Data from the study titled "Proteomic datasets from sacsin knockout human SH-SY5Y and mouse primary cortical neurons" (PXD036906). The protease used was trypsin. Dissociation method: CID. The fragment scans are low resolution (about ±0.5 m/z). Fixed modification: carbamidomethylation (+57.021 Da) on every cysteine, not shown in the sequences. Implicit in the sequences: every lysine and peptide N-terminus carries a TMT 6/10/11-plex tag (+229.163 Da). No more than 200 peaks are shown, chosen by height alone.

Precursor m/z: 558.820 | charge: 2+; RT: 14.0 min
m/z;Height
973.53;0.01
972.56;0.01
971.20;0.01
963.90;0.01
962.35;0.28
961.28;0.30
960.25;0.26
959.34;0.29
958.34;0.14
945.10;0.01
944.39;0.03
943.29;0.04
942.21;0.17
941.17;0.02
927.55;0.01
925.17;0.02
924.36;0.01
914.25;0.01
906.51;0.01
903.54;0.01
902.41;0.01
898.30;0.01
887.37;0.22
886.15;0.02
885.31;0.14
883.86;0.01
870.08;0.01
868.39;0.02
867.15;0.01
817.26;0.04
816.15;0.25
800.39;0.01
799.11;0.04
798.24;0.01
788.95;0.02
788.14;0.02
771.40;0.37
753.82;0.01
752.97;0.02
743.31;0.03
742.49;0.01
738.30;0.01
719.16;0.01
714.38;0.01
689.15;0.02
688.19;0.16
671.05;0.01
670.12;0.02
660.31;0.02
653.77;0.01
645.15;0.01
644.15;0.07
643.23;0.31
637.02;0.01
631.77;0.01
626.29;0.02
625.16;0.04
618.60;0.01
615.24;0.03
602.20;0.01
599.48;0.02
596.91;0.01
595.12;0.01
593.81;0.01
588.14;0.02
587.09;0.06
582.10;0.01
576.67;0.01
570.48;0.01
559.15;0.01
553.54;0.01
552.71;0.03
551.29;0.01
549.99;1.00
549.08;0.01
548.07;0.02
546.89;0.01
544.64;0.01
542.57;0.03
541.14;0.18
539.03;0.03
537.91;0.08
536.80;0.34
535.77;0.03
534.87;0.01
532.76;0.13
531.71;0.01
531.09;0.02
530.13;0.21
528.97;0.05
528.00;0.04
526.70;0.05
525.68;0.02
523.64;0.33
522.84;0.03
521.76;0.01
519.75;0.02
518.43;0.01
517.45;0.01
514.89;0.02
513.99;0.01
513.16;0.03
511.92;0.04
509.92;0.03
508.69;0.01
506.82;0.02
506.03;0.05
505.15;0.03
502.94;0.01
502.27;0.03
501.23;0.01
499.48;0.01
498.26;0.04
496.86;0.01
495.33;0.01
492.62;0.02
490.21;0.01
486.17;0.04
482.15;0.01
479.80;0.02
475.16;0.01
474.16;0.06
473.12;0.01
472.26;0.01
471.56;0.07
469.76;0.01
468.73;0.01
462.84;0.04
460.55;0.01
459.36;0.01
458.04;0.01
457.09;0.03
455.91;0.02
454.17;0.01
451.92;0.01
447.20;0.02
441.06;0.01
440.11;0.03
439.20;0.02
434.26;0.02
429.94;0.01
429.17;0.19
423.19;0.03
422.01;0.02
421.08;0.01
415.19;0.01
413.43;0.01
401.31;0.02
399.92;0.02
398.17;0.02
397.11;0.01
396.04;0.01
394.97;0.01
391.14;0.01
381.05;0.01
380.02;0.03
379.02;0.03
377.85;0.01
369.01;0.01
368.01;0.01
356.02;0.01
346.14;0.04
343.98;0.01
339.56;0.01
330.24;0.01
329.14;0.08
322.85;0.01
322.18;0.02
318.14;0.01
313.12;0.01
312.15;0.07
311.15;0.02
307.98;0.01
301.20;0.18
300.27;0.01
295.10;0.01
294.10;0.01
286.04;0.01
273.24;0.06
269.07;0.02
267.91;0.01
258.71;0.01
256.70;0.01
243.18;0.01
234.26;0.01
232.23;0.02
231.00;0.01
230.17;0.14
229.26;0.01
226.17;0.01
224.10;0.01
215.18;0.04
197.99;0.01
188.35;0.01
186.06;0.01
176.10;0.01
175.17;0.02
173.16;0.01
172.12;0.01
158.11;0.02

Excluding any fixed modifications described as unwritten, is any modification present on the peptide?
No modification to report.

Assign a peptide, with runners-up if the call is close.
#1 AQTLQNGR: firm

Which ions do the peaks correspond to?
precursor-18(2+) at 549.99; b5 at 771.40; b4 at 643.23; y7 at 816.15; b3 at 530.13; b2 at 429.17; b1 at 301.20; b7 at 942.21; y6 at 688.19; b6 at 885.31; y3-17 at 329.14; b4 iso1 at 644.15; y5 at 587.09; y4 at 474.16; y7 iso1 at 817.26; b7 iso1 at 943.29; b4-18 at 625.16; y3 at 346.14; y4-17 at 457.09; a3 at 502.27; b6-17 at 868.39; y5 iso1 at 588.14; b3 iso1 at 531.09; y6 iso1 at 689.15; b6 iso1 at 886.15; b4-18 iso1 at 626.29; y4-17 iso1 at 458.04; y4 iso1 at 475.16

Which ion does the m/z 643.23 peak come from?
m/z: 643.23 | Ion: b4 | Description: the first 4 residues (AQTL), charge 1+